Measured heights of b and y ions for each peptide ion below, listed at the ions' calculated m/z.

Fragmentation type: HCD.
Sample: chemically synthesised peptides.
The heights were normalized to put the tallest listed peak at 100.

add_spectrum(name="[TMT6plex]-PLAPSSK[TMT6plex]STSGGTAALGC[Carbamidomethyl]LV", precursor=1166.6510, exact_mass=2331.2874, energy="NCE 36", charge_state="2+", msms=[(231.170, 11, "y2"), (327.223, 3, "b1"), (440.307, 56, "b2"), (511.344, 76, "b3"), (695.429, 6, "b5"), (707.919, 6, "b10++"), (736.430, 6, "b11++"), (764.940, 12, "b12++"), (782.461, 5, "b6"), (815.464, 42, "b13++"), (850.983, 72, "b14++"), (886.501, 100, "b15++"), (943.043, 49, "b16++"), (971.554, 27, "b17++"), (1051.569, 22, "b18++"), (1108.111, 10, "b19++"), (1139.719, 4, "b7"), (1327.799, 5, "b9")])

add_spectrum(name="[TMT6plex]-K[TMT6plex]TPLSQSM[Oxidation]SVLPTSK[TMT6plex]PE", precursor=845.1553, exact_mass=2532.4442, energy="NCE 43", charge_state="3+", msms=[(148.060, 2, "y1"), (245.113, 30, "y2"), (294.218, 10, "b1++"), (344.742, 31, "b2++"), (345.205, 2, "y4++"), (393.268, 5, "b3++"), (449.810, 47, "b4++"), (493.326, 51, "b5++"), (557.355, 79, "b6++"), (587.428, 45, "b1"), (600.871, 100, "b7++"), (602.371, 19, "y3"), (674.389, 18, "b8++"), (688.476, 32, "b2"), (689.403, 26, "y4"), (717.905, 12, "b9++"), (785.529, 3, "b3"), (790.451, 19, "y5"), (887.504, 72, "y6"), (898.613, 15, "b4"), (985.645, 11, "b5"), (1000.588, 10, "y7"), (1113.703, 8, "b6"), (1200.735, 4, "b7")])

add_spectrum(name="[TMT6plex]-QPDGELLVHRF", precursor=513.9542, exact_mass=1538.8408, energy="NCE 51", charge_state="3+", msms=[(120.081, 6, "imm. F"), (322.187, 14, "y2"), (358.229, 100, "b1"), (455.282, 2, "b2"), (459.246, 20, "y3"), (558.315, 19, "y4"), (570.308, 25, "b3"), (627.330, 16, "b4"), (671.399, 7, "y5"), (756.373, 14, "b5"), (784.483, 2, "y6"), (869.457, 1, "b6")])

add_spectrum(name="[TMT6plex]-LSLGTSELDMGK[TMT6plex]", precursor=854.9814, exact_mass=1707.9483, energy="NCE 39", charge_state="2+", msms=[(343.254, 73, "b1"), (376.276, 26, "y1"), (430.286, 74, "b2"), (433.297, 45, "y2"), (543.370, 27, "b3"), (564.338, 100, "y3"), (600.392, 23, "b4"), (679.365, 26, "y4"), (701.440, 15, "b5"), (788.472, 11, "b6"), (792.449, 20, "y5"), (917.514, 21, "b7"), (921.491, 8, "y6"), (1008.523, 14, "y7"), (1030.598, 9, "b8"), (1109.571, 9, "y8"), (1145.625, 38, "b9"), (1166.592, 24, "y9"), (1276.666, 5, "b10"), (1279.677, 8, "y10"), (1333.687, 3, "b11"), (1366.708, 20, "y11")])

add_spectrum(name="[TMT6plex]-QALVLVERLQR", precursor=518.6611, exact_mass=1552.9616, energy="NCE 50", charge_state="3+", msms=[(175.119, 39, "y1"), (286.685, 3, "y4++"), (303.178, 6, "y2"), (358.229, 66, "b1"), (416.262, 14, "y3"), (429.266, 100, "b2"), (457.283, 2, "y7++"), (506.817, 1, "y8++"), (542.350, 68, "b3"), (572.363, 2, "y4"), (598.877, 1, "y10++"), (641.418, 22, "b4"), (754.502, 5, "b5"), (913.558, 1, "y7"), (1012.626, 1, "y8")])

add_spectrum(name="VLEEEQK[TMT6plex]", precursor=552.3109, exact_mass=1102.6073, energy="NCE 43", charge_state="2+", msms=[(213.160, 41, "b2"), (342.202, 15, "b3"), (376.276, 100, "y1"), (504.334, 45, "y2"), (633.377, 42, "y3"), (762.419, 45, "y4"), (891.462, 27, "y5")])